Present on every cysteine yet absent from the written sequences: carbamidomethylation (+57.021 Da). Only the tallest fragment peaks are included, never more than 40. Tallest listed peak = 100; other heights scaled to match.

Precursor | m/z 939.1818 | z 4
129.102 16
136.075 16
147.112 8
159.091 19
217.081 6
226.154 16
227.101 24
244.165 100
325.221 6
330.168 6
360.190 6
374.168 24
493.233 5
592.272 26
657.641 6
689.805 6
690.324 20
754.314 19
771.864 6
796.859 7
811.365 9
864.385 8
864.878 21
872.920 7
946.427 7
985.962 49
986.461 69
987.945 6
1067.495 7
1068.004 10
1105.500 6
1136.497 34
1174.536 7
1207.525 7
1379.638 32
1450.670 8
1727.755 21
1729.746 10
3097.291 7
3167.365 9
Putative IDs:
- YPVKPEEM(+15.99)DWSELYPEFFAPLTQNQSHDDPK | strong, 90%
Modifications: oxidation on M8; Theoretical neutral mass: 3752.6981 Da; Bond coverage: 11 of 30; Species: Homo sapiens; Measured neutral mass: 3752.698 Da; Residues whose order the peaks leave open: Y1-V3, K4-D9, W10-S11, P15-E16, P20-D29
Explained peaks:
- 129.102: y1-H2O
- 136.075: Imm-Y
- 147.112: y1
- 159.091: Imm-W
- 217.081: internal SE
- 226.154: y2-H2O
- 227.101: internal PE
- 244.165: y2
- 325.221: internal PVK
- 360.190: b3
- 374.168: internal PEF
- 592.272: internal PEFFA
- 657.641: y17³⁺
- 689.805: b11²⁺
- 690.324: y12²⁺
- 754.314: b12²⁺
- 872.920: y15²⁺
- 985.962: y17²⁺
- 986.461: y17²⁺ M+1
- 1067.495: y18²⁺
- 1068.004: y18²⁺ M+1
- 1105.500: b9
- 1379.638: y12
- 1450.670: y13

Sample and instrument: Organism of origin: Homo sapiens. The proteins were cleaved with trypsin. Method used for fragmentation: HCD.